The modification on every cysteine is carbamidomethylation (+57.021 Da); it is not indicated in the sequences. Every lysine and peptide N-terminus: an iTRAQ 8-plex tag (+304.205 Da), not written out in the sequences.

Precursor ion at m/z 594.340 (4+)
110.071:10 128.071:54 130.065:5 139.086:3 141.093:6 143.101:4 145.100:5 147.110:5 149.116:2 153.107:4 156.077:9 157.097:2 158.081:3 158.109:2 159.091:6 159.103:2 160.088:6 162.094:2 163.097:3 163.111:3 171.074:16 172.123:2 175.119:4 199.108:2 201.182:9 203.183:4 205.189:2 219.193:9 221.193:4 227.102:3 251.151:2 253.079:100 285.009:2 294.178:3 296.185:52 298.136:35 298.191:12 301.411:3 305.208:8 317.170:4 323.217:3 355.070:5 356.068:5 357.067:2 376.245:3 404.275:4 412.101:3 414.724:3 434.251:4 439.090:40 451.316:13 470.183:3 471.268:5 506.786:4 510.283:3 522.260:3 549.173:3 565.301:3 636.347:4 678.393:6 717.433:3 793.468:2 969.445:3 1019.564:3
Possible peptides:
* ETTWTKPEGEGVK	90%
Elemental formula: C85[13C]21H172N25[15N]3O32 | Theoretical neutral mass: 2373.3308 Da | Protein's organism: Penaeus vannamei | Measured neutral mass: 2373.331 Da | Residues whose order the peaks leave open: W4-K6, P7-E8, G9-V12
Fragment ions: 451.316 -> y1, 678.393 -> b6++, 159.091 -> Imm-W, 434.251 -> b1, 636.347 -> b3, 510.283 -> y7++, 717.433 -> y8-H2O++, 1019.564 -> y7, 793.468 -> y5

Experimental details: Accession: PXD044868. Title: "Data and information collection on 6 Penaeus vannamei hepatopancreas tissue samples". Sampled organism(s): Penaeus vannamei. Conditions of this sample: material: hepatopancreas; treatment: white spot syndrome virus infection; time: 12 h post infection. Digestion enzyme: trypsin. The instrument was Q Exactive HF.